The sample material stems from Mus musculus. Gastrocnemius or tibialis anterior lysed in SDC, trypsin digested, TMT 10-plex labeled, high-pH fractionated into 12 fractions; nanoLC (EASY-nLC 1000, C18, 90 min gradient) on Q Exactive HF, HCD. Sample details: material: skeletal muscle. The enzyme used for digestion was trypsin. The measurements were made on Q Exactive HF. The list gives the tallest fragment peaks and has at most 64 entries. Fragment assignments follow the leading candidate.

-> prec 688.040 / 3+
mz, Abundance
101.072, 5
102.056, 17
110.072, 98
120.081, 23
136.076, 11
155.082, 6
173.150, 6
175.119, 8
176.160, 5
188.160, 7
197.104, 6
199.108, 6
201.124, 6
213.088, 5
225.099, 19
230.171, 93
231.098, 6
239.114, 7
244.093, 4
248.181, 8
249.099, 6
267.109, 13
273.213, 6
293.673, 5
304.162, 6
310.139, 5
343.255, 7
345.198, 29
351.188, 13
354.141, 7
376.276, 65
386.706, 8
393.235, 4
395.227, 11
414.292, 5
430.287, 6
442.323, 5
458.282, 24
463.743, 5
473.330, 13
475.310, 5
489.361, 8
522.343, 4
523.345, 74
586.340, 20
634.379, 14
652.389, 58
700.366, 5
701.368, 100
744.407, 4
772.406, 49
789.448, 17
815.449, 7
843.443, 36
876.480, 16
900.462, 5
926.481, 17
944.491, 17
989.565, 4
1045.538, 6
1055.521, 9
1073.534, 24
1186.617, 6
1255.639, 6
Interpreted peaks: 701.368 b4 | 110.072 immonium H | 230.171 whole tag | 523.345 y2 | 376.276 y1 | 652.389 y3 | 772.406 b5 | 843.443 b6 | 345.198 b1 | 1073.534 b8 | 458.282 b2 | 120.081 immonium F | 586.340 b3 | 225.099 internal-SH | 789.448 y4 | 102.056 immonium E | 944.491 b7 | 926.481 b7-H2O | 876.480 y5 | 634.379 y3-H2O | 267.109 internal-HE | 395.227 y4 2+ | 1055.521 b8-H2O | 354.141 internal-SHE | 239.114 internal-HE-CO | 815.449 a6 | 231.098 internal-TE | 430.287 a2 | 201.124 internal-LS | 1186.617 b9 | 249.099 internal-HE-H2O | 197.104 internal-SH-CO | 1255.639 b10-H2O | 1045.538 a8 | 213.088 internal-TE-H2O | 101.072 immonium Q | 244.093 internal-QD | 989.565 y6 | 744.407 a5
Possible sequences: {"(+229.16)-DLQDAATELSHEFK(+229.16)": "fairly high"}
Formula: C85[13C]8H146N20[15N]2O30; Matched intensity: 85%; Bond coverage: 13 of 13; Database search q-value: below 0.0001; Species: Mus musculus; Neutral mass: 2061.098 Da; Order not fixed by the main ion series: none